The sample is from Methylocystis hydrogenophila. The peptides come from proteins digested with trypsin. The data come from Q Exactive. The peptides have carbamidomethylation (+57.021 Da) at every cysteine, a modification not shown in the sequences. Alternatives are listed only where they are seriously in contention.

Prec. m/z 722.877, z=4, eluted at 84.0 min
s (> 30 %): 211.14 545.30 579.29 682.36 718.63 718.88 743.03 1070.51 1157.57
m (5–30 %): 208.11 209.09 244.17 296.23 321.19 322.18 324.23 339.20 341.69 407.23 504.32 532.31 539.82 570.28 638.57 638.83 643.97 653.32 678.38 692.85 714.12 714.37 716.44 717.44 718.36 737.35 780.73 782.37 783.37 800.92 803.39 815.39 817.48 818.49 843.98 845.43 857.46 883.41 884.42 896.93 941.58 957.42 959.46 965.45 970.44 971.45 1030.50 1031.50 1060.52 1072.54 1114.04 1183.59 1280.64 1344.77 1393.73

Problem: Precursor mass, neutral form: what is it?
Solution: First m/z − 1.00728, then × 4: 2887.479 Da.

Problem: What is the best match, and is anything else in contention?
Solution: QPIPIIPTVHYNMGGIPTNYHGEALR, probability 99%

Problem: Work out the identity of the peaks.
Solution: 1157.57 -> y10 | 579.29 -> y10²⁺ | 211.14 -> internal PI | 718.63 -> p-NH3⁴⁺ | 743.03 -> y20³⁺ | 545.30 -> y5 | 718.88 -> p-NH3⁴⁺ isotope | 682.36 -> y6 | 339.20 -> b3 | 941.58 -> b9-H2O | 1114.04 -> y20²⁺ | 780.73 -> y21³⁺ | 208.11 -> b2-H2O | 324.23 -> internal IPI | 800.92 -> b15-H2O²⁺ | 845.43 -> y7 | 322.18 -> b3-NH3 | 341.69 -> y6²⁺ | 959.46 -> y8 | 857.46 -> b16-H2O²⁺ | 539.82 -> b10-H2O²⁺ | 209.09 -> b2-NH3 | 1060.52 -> y9 | 643.97 -> y17³⁺ | 815.39 -> y15²⁺ | 896.93 -> y16²⁺ | 570.28 -> y10-H2O²⁺ | 965.45 -> y17²⁺ | 692.85 -> y13²⁺ | 532.31 -> b5-NH3 | 678.38 -> b12-H2O²⁺ | 321.19 -> b3-H2O

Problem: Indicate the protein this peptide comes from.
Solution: Succinate dehydrogenase flavoprotein subunit (F7D13_03225, A0ABX6EER9, Methylocystis rosea), residues 361 to 386; it is shared, with other genes numbering 1.

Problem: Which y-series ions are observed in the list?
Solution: y5, y6, y7, y8, y9, y10, y13, y15, y16, y17, y20 and y21.

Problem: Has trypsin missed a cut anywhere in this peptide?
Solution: None present.